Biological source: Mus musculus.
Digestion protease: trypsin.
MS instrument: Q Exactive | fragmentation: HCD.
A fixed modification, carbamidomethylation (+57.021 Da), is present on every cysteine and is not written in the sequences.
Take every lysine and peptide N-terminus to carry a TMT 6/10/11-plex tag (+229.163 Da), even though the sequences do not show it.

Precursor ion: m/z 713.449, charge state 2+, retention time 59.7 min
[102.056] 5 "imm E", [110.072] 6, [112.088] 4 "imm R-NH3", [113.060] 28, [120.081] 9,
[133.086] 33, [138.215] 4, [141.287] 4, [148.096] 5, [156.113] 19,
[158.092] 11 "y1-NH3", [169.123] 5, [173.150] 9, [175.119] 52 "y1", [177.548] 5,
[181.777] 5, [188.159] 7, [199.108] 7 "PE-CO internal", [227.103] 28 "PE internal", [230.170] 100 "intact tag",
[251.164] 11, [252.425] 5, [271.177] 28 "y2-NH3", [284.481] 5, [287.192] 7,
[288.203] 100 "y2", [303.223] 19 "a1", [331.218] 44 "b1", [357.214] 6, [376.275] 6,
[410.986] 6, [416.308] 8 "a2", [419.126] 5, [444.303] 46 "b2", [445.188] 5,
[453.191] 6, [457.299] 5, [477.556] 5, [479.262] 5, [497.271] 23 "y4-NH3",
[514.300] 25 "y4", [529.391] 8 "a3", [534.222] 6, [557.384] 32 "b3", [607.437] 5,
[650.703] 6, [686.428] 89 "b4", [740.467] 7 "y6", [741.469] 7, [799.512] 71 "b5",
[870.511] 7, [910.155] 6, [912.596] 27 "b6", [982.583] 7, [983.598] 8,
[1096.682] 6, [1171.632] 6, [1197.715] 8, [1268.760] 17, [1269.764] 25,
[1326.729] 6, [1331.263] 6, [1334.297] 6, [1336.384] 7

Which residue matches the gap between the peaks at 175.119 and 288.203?
That is a gap of 113.084, so it matches leucine or isoleucine (L/I) (residue mass 113.084).

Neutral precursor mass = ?
1424.883 Da, i.e. (m/z − 1.00728) × 2.

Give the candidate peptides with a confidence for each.
1. TLLELIPELR	0.99

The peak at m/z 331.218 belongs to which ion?
m/z 331.218, ion b1, the first residue (T), charge 1+.

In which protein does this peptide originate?
Leucine-rich PPR motif-containing protein, mitochondrial (Lrpprc, Q6PB66), residues 1304 to 1313.